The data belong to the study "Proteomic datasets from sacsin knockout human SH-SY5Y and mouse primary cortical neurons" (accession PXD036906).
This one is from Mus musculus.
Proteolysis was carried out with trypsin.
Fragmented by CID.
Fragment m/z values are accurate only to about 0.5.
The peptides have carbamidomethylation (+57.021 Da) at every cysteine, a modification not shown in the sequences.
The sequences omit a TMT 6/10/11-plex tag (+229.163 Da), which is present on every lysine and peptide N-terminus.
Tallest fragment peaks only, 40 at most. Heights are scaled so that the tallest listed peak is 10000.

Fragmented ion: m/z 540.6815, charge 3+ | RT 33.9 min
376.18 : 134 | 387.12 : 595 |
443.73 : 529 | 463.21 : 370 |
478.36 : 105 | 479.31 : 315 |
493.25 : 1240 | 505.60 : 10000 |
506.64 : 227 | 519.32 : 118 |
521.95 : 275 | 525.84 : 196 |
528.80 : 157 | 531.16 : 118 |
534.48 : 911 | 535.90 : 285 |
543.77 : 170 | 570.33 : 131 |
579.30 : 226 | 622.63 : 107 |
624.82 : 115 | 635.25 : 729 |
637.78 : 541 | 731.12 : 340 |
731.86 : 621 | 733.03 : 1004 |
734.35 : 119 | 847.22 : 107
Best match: KGELVTASK - 99%
Elemental formula: C64[13C]12H133N14[15N]3O20; Precursor error: +0.0 ppm; Bond coverage: 4 of 8; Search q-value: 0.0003; Species: Mus musculus
Fragment annotation: 493.25: b5++; 635.25: y4+; 387.12: b3++; 443.73: b4++; 463.21: y2+; 579.30: b7++; 734.35: y5+